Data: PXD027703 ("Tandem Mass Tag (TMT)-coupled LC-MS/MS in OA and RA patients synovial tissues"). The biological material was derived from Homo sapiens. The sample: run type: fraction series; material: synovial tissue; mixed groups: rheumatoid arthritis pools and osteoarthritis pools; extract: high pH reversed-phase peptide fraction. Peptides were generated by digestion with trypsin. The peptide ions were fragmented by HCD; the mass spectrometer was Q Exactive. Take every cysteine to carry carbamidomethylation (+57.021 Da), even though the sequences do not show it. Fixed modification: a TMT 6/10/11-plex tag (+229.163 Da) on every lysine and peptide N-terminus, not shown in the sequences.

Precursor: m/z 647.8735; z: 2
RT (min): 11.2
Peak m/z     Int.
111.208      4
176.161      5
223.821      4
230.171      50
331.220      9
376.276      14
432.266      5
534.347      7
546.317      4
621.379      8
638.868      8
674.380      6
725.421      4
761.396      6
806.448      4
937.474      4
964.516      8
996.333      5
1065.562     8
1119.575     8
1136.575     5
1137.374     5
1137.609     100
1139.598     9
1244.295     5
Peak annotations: 376.276 -> y1 +K, 534.347 -> y3 +SA, 621.379 -> y4 +S, 806.448 -> y6 +GQ, 964.516 -> y8 +TG, 331.220 -> b1 +T, 432.266 -> b2 +T, 546.317 -> b4 +GG, 674.380 -> b5 +Q, 761.396 -> b6 +S, 638.868 -> prec-H2O^2, 230.171 -> whole tag
Suggested sequence: TTGGQSSAK
Estimated confidence: very strong
Close rivals: none in contention
Elemental formula: C48[13C]8H97N13[15N]2O19
Monoisotopic mass: 1293.7294 Da
Precursor error: +2.3 ppm
Bond coverage: 7 of 8
Species: Homo sapiens
Specificity: one end was not made by the enzyme
Order taken from the database: S7-A8